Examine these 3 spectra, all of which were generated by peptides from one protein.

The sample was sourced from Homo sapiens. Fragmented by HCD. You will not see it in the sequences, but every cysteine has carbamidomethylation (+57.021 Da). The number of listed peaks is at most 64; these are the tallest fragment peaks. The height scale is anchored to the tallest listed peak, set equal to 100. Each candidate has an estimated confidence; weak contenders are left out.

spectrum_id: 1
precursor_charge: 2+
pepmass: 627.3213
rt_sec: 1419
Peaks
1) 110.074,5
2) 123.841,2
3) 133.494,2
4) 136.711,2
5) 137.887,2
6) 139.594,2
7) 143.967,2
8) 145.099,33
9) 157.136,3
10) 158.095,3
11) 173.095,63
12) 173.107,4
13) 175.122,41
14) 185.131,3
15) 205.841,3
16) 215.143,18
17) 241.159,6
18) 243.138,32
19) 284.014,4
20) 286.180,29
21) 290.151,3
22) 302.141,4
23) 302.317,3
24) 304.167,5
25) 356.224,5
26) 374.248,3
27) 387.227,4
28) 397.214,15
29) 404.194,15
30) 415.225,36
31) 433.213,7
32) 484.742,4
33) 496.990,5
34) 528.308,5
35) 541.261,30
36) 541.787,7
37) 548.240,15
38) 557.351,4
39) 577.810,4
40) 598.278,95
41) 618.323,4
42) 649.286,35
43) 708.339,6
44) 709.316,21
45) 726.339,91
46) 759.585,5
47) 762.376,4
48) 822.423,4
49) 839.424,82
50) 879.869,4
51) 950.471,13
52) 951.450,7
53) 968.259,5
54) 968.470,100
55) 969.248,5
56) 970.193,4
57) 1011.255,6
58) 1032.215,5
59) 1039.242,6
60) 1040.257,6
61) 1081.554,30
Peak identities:
y1	175.122
y2	290.151
y3	404.194
y4	541.261
y5	598.278
y6	726.339
y7	839.424
y8	968.470
y8++	484.742
y9	1081.554
b2	173.095
b3	286.180
b4	415.225
b5	528.308
y1-NH3	158.095
y6-NH3	709.316
y8-NH3	951.450
b4-H2O	397.214
a2	145.099
a4	387.227
parent-H2O++	618.323
int(AI-CO)	157.136
int(AI)	185.131
int(IE-CO)	215.143
int(IE)	243.138
int(IEL)	356.224
H immonium	110.074
Top hit: TAIELQGHNDR (prob. 99%)

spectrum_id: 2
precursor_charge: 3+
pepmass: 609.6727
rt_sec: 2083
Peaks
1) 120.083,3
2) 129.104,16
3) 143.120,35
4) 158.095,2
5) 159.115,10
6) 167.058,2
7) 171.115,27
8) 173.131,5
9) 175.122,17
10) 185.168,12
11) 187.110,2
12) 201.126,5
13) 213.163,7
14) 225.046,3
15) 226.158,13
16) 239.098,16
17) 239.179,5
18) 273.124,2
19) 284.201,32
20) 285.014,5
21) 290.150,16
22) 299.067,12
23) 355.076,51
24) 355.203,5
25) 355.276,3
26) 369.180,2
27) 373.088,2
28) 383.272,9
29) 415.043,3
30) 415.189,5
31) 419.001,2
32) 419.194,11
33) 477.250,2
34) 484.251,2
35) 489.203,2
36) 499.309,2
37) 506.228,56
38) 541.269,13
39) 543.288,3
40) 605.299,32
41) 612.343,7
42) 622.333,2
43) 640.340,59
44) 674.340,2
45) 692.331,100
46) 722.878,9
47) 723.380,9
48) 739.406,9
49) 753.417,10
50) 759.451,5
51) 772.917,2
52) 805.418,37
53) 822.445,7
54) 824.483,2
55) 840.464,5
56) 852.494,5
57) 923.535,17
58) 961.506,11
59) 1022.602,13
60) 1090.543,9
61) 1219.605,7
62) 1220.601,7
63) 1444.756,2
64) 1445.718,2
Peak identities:
y1	175.122
y2	290.150
y3	419.194
y4	506.228
y5	605.299
y6	692.331
y7	805.418
y9	961.506
y10	1090.543
y11	1219.605
y13	1444.756
y13++	722.878
b2	171.115
b3	284.201
b4	383.272
b9	923.535
b10	1022.602
y1-NH3	158.095
y2-NH3	273.124
y4-NH3	489.203
a2	143.120
a4	355.276
int(SV-CO)	159.115
int(IS-CO)	173.131
int(VI-CO)	185.168
int(SV)	187.110
int(IS)	201.126
int(VI)	213.163
int(PK)	226.158
int(PKE)	355.203
int(EEGV)	415.189
int(PKEE)	484.251
int(PKEEG)	541.269
int(PKEEGV)	640.340
y13++ isotope	723.380
y11 isotope	1220.601
Top hit: AVIVPKEEGVISVSEDR (prob. 99%)

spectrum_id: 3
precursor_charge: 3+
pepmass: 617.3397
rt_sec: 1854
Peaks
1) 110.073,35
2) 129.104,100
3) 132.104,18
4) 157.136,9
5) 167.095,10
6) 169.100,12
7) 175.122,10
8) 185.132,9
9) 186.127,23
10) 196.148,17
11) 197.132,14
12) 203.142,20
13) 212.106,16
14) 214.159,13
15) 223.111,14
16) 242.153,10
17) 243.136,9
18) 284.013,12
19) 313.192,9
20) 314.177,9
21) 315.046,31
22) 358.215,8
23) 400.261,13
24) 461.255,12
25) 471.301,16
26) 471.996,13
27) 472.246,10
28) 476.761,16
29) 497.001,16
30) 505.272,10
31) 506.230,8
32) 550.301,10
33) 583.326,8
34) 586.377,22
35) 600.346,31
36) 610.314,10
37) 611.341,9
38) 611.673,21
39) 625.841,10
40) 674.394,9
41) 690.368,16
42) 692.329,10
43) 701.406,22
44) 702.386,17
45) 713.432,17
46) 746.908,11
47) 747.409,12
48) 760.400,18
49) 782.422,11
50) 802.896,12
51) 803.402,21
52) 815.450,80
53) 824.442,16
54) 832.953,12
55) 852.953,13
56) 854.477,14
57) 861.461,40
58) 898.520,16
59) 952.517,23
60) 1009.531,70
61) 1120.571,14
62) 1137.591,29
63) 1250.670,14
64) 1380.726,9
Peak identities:
y1	132.104
y2	203.142
y5	586.377
y6	701.406
y7	815.450
y8	952.517
y8++	476.761
y9	1009.531
y9++	505.272
y10	1137.591
y11	1250.670
y11++	625.841
y12++	690.368
y13++	746.908
y14++	782.422
y15++	832.953
y16++	861.461
b2	186.127
b4	358.215
b5	471.301
b6	600.346
b7	713.432
b9	898.520
b15++	824.442
y2-H2O	185.132
y3-H2O	313.192
y3-NH3	314.177
y10-NH3	1120.571
y16-NH3++	852.953
b2-NH3	169.100
b6-NH3	583.326
parent-H2O+++	611.341
parent-NH3+++	611.673
int(LQ-CO)	214.159
int(LQ)	242.153
int(IE)	243.136
H immonium	110.073
y13++ isotope	747.409
Top hit: KGTAIELQGHNDRVQAL (prob. 99%)

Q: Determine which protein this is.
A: WD repeat and FYVE domain-containing protein 2 (WDFY2, Q96P53).

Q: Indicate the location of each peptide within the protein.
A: AVIVPKEEGVISVSEDR (30-46), KGTAIELQGHNDRVQAL (232-248), TAIELQGHNDR (234-244).

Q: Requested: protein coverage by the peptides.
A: Together they cover 34 out of 400 residues (8%).